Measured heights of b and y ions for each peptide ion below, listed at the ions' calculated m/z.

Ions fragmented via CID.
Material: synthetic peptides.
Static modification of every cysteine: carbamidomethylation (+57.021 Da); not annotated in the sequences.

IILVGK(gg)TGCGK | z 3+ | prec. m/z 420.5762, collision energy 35
  pico 821.393 intens. 3 y7
  pico 573.819 intens. 11 y10 2+
  pico 522.234 intens. 7 y5
  pico 517.277 intens. 100 y9 2+
  pico 460.735 intens. 14 y8 2+
  pico 439.328 intens. 3 b4
  pico 411.200 intens. 14 y7 2+
  pico 382.690 intens. 6 y6 2+
  pico 369.747 intens. 3 b6 2+
  pico 364.165 intens. 1 y3
  pico 340.259 intens. 4 b3
  pico 227.175 intens. 21 b2

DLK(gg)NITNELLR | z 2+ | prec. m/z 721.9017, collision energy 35
  pico 1268.684 intens. 12 b10
  pico 1214.685 intens. 3 y9
  pico 1155.600 intens. 6 b9
  pico 1042.516 intens. 4 b8
  pico 972.547 intens. 100 y8
  pico 913.474 intens. 4 b7
  pico 858.504 intens. 36 y7
  pico 799.431 intens. 8 b6
  pico 745.420 intens. 93 y6
  pico 698.383 intens. 27 b5
  pico 664.388 intens. 14 y10 2+
  pico 644.373 intens. 27 y5
  pico 607.846 intens. 100 y9 2+
  pico 585.299 intens. 8 b4
  pico 530.330 intens. 15 y4
  pico 471.256 intens. 51 b3
  pico 401.287 intens. 13 y3
  pico 288.203 intens. 11 y2

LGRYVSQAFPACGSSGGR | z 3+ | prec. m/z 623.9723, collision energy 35
  pico 1022.542 intens. 32 b9
  pico 995.436 intens. 4 y10
  pico 875.473 intens. 13 b8
  pico 850.402 intens. 3 y16 2+
  pico 848.368 intens. 100 y9
  pico 804.436 intens. 3 b7
  pico 791.378 intens. 3 b15 2+
  pico 751.315 intens. 7 y8
  pico 747.862 intens. 2 b14 2+
  pico 704.346 intens. 2 b13 2+
  pico 680.278 intens. 13 y7
  pico 676.378 intens. 10 b6
  pico 641.286 intens. 1 y13 2+
  pico 597.770 intens. 2 y12 2+
  pico 595.819 intens. 6 b11 2+
  pico 589.346 intens. 4 b5
  pico 560.301 intens. 7 b10 2+
  pico 533.740 intens. 3 y11 2+
  pico 520.247 intens. 11 y6
  pico 511.775 intens. 36 b9 2+
  pico 498.222 intens. 28 y10 2+
  pico 490.277 intens. 3 b4
  pico 463.226 intens. 3 y5
  pico 438.240 intens. 12 b8 2+
  pico 424.688 intens. 79 y9 2+
  pico 402.722 intens. 1 b7 2+
  pico 376.194 intens. 2 y4
  pico 340.643 intens. 2 y7 2+
  pico 289.162 intens. 1 y3

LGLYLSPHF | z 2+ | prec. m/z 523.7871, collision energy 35
  pico 933.483 intens. 11 y8
  pico 881.488 intens. 2 b8
  pico 876.461 intens. 13 y7
  pico 763.377 intens. 83 y6
  pico 744.429 intens. 1 b7
  pico 647.376 intens. 9 b6
  pico 600.314 intens. 95 y5
  pico 560.344 intens. 67 b5
  pico 487.230 intens. 100 y4
  pico 467.245 intens. 2 y8 2+
  pico 447.260 intens. 51 b4
  pico 441.248 intens. 5 b8 2+
  pico 438.734 intens. 35 y7 2+
  pico 400.198 intens. 23 y3
  pico 382.192 intens. 4 y6 2+
  pico 303.145 intens. 27 y2
  pico 284.197 intens. 22 b3
  pico 171.113 intens. 4 b2

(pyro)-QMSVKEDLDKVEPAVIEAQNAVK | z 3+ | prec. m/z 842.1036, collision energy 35
  pico 1385.662 intens. 26 b12
  pico 1367.753 intens. 5 y13
  pico 1268.684 intens. 20 y12
  pico 1256.619 intens. 9 b11
  pico 1189.599 intens. 9 b22 2+
  pico 1157.551 intens. 11 b10
  pico 1141.616 intens. 20 y21 2+
  pico 1139.642 intens. 100 y11
  pico 1104.546 intens. 4 b20 2+
  pico 1098.099 intens. 2 y20 2+
  pico 1048.565 intens. 12 y19 2+
  pico 1047.525 intens. 8 b19 2+
  pico 1042.589 intens. 11 y10
  pico 1029.456 intens. 22 b9
  pico 984.518 intens. 18 y18 2+
  pico 983.496 intens. 7 b18 2+
  pico 971.552 intens. 27 y9
  pico 947.977 intens. 11 b17 2+
  pico 919.997 intens. 6 y17 2+
  pico 914.429 intens. 6 b8
  pico 883.456 intens. 13 b16 2+
  pico 872.484 intens. 58 y8
  pico 862.483 intens. 8 y16 2+
  pico 826.914 intens. 21 b15 2+
  pico 805.941 intens. 3 y15 2+
  pico 801.345 intens. 11 b7
  pico 777.379 intens. 11 b14 2+
  pico 759.400 intens. 37 y7
  pico 748.428 intens. 14 y14 2+
  pico 741.861 intens. 6 b13 2+
  pico 693.334 intens. 21 b12 2+
  pico 686.318 intens. 6 b6
  pico 684.380 intens. 5 y13 2+
  pico 634.846 intens. 5 y12 2+
  pico 630.357 intens. 24 y6
  pico 628.813 intens. 11 b11 2+
  pico 570.325 intens. 19 y11 2+
  pico 559.320 intens. 7 y5
  pico 557.275 intens. 2 b5
  pico 486.280 intens. 3 y9 2+
  pico 431.261 intens. 4 y4
  pico 429.180 intens. 5 b4
  pico 401.176 intens. 4 b7 2+
  pico 330.112 intens. 2 b3

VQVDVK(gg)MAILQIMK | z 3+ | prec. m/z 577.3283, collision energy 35
  pico 1098.598 intens. 3 b9
  pico 985.514 intens. 8 b8
  pico 947.542 intens. 17 y8
  pico 914.476 intens. 4 b7
  pico 816.501 intens. 51 y7
  pico 792.436 intens. 10 b13 2+
  pico 783.436 intens. 6 b6
  pico 751.925 intens. 100 y12 2+
  pico 745.464 intens. 64 y6
  pico 726.916 intens. 16 b12 2+
  pico 702.391 intens. 32 y11 2+
  pico 670.374 intens. 8 b11 2+
  pico 644.878 intens. 9 y10 2+
  pico 632.380 intens. 66 y5
  pico 606.344 intens. 7 b10 2+
  pico 595.343 intens. 11 y9 2+
  pico 549.802 intens. 23 b9 2+
  pico 541.298 intens. 55 b5
  pico 519.296 intens. 32 y4
  pico 493.260 intens. 8 b8 2+
  pico 474.274 intens. 7 y8 2+
  pico 457.742 intens. 4 b7 2+
  pico 442.230 intens. 16 b4
  pico 408.754 intens. 5 y7 2+
  pico 392.222 intens. 7 b6 2+
  pico 391.237 intens. 8 y3
  pico 373.236 intens. 5 y6 2+
  pico 327.203 intens. 11 b3
  pico 316.694 intens. 4 y5 2+
  pico 278.153 intens. 8 y2
  pico 260.152 intens. 1 y4 2+
  pico 228.134 intens. 32 b2

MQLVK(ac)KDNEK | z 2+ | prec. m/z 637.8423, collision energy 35
  pico 1143.637 intens. 3 y9
  pico 1128.572 intens. 24 b9
  pico 1015.578 intens. 100 y8
  pico 999.529 intens. 11 b8
  pico 902.494 intens. 81 y7
  pico 885.486 intens. 42 b7
  pico 803.426 intens. 97 y6
  pico 770.459 intens. 4 b6
  pico 642.364 intens. 6 b5
  pico 572.322 intens. 19 y9 2+
  pico 564.790 intens. 7 b9 2+
  pico 508.293 intens. 58 y8 2+
  pico 505.225 intens. 44 y4
  pico 500.268 intens. 1 b8 2+
  pico 472.259 intens. 11 b4
  pico 451.751 intens. 6 y7 2+
  pico 402.217 intens. 4 y6 2+
  pico 390.198 intens. 32 y3
  pico 373.190 intens. 55 b3
  pico 276.155 intens. 4 y2
  pico 260.106 intens. 55 b2

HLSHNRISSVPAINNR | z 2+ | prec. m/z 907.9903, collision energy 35
  pico 1640.862 intens. 46 b15
  pico 1526.819 intens. 8 b14
  pico 1412.776 intens. 15 b13
  pico 1299.692 intens. 15 b12
  pico 1226.696 intens. 8 y11
  pico 1131.602 intens. 85 b10
  pico 1070.595 intens. 54 y10
  pico 1032.533 intens. 8 b9
  pico 957.511 intens. 46 y9
  pico 945.501 intens. 3 b8
  pico 870.479 intens. 21 y8
  pico 858.469 intens. 21 b7
  pico 839.461 intens. 21 y15 2+
  pico 820.934 intens. 26 b15 2+
  pico 783.447 intens. 85 y7
  pico 763.913 intens. 10 b14 2+
  pico 745.385 intens. 33 b6
  pico 739.403 intens. 28 y13 2+
  pico 684.379 intens. 100 y6
  pico 670.873 intens. 18 y12 2+
  pico 650.349 intens. 18 b12 2+
  pico 613.852 intens. 5 y11 2+
  pico 589.284 intens. 10 b5
  pico 566.305 intens. 8 b10 2+
  pico 516.289 intens. 5 y4
  pico 473.254 intens. 3 b8 2+
  pico 403.205 intens. 5 y3
  pico 338.182 intens. 5 b3

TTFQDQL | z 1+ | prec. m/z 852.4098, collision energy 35
  pico 751.362 intens. 1 y6
  pico 721.315 intens. 100 b6
  pico 650.314 intens. 87 y5
  pico 593.257 intens. 69 b5
  pico 503.246 intens. 22 y4
  pico 478.230 intens. 27 b4
  pico 375.187 intens. 7 y3
  pico 350.171 intens. 3 b3
  pico 260.160 intens. 2 y2

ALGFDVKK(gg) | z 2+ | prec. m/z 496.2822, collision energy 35
  pico 807.436 intens. 100 y6
  pico 750.414 intens. 15 y5
  pico 731.409 intens. 5 b7
  pico 603.314 intens. 52 b6
  pico 504.245 intens. 7 b5
  pico 488.319 intens. 24 y3
  pico 460.764 intens. 15 y7 2+
  pico 404.222 intens. 22 y6 2+
  pico 389.251 intens. 19 y2
  pico 375.711 intens. 3 y5 2+
  pico 261.156 intens. 8 y1
  pico 242.150 intens. 9 b3
  pico 185.128 intens. 23 b2

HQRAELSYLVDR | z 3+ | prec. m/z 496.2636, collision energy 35
  pico 985.485 intens. 5 b8
  pico 865.478 intens. 6 y7
  pico 822.422 intens. 5 b7
  pico 752.394 intens. 20 y6
  pico 735.390 intens. 9 b6
  pico 675.362 intens. 100 y11 2+
  pico 665.362 intens. 25 y5
  pico 656.836 intens. 45 b11 2+
  pico 622.306 intens. 9 b5
  pico 611.333 intens. 21 y10 2+
  pico 599.322 intens. 7 b10 2+
  pico 549.788 intens. 36 b9 2+
  pico 502.298 intens. 25 y4
  pico 411.714 intens. 28 b7 2+
  pico 389.214 intens. 38 y3
  pico 376.701 intens. 2 y6 2+
  pico 368.198 intens. 27 b6 2+
  pico 333.184 intens. 2 y5 2+
  pico 311.656 intens. 22 b5 2+
  pico 290.146 intens. 5 y2
  pico 266.125 intens. 3 b2
  pico 251.653 intens. 4 y4 2+
  pico 247.135 intens. 2 b4 2+
  pico 211.617 intens. 2 b3 2+
  pico 175.119 intens. 20 y1

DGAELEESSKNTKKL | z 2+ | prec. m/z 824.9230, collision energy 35
  pico 1405.753 intens. 1 y12
  pico 1389.649 intens. 34 b13
  pico 1276.711 intens. 10 y11
  pico 1261.554 intens. 14 b12
  pico 1163.627 intens. 25 y10
  pico 1160.507 intens. 8 b11
  pico 1046.464 intens. 5 b10
  pico 1034.584 intens. 27 y9
  pico 918.369 intens. 3 b9
  pico 905.541 intens. 27 y8
  pico 831.337 intens. 2 b8
  pico 818.509 intens. 2 y7
  pico 767.410 intens. 100 y14 2+
  pico 759.376 intens. 75 b14 2+
  pico 744.305 intens. 8 b7
  pico 738.899 intens. 5 y13 2+
  pico 731.477 intens. 8 y6
  pico 703.380 intens. 7 y12 2+
  pico 695.328 intens. 4 b13 2+
  pico 638.859 intens. 18 y11 2+
  pico 631.281 intens. 2 b12 2+
  pico 615.262 intens. 6 b6
  pico 603.382 intens. 11 y5
  pico 582.317 intens. 3 y10 2+
  pico 517.796 intens. 2 y9 2+
  pico 489.340 intens. 4 y4
  pico 486.219 intens. 5 b5
  pico 388.292 intens. 4 y3
  pico 373.135 intens. 8 b4
  pico 260.197 intens. 10 y2
  pico 244.093 intens. 2 b3

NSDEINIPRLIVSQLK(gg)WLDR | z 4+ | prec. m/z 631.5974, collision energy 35
  pico 983.073 intens. 1 y15 2+
  pico 944.531 intens. 2 y6
  pico 869.510 intens. 5 y13 2+
  pico 846.968 intens. 2 b15 2+
  pico 831.447 intens. 6 y5
  pico 820.983 intens. 1 y12 2+
  pico 803.780 intens. 19 y19 3+
  pico 790.426 intens. 2 b14 2+
  pico 786.363 intens. 2 b7
  pico 783.757 intens. 1 b19 3+
  pico 774.769 intens. 100 y18 3+
  pico 745.415 intens. 1 b18 3+
  pico 736.427 intens. 18 y17 3+
  pico 726.396 intens. 1 b13 2+
  pico 693.413 intens. 27 y16 3+
  pico 682.880 intens. 2 b12 2+
  pico 655.718 intens. 17 y15 3+
  pico 617.704 intens. 11 y14 3+
  pico 589.309 intens. 16 y4
  pico 580.315 intens. 25 y8 2+
  pico 576.804 intens. 2 b10 2+
  pico 559.236 intens. 2 b5
  pico 547.658 intens. 1 y12 3+
  pico 472.769 intens. 3 y6 2+
  pico 446.152 intens. 2 b4
  pico 416.227 intens. 5 y5 2+
  pico 403.230 intens. 4 y3
  pico 317.109 intens. 2 b3
  pico 290.146 intens. 4 y2
  pico 202.082 intens. 3 b2

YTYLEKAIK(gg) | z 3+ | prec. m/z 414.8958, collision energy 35
  pico 869.440 intens. 5 b7
  pico 815.499 intens. 2 y6
  pico 798.403 intens. 1 b6
  pico 702.414 intens. 11 y5
  pico 670.308 intens. 2 b5
  pico 573.372 intens. 4 y4
  pico 541.266 intens. 13 b4
  pico 540.308 intens. 11 y8 2+
  pico 491.766 intens. 7 b8 2+
  pico 489.785 intens. 100 y7 2+
  pico 445.277 intens. 4 y3
  pico 435.224 intens. 4 b7 2+
  pico 428.182 intens. 2 b3
  pico 408.253 intens. 13 y6 2+
  pico 399.705 intens. 30 b6 2+
  pico 374.240 intens. 10 y2
  pico 351.711 intens. 4 y5 2+
  pico 287.190 intens. 3 y4 2+
  pico 265.118 intens. 51 b2
  pico 261.156 intens. 43 y1
  pico 223.142 intens. 2 y3 2+
  pico 187.624 intens. 3 y2 2+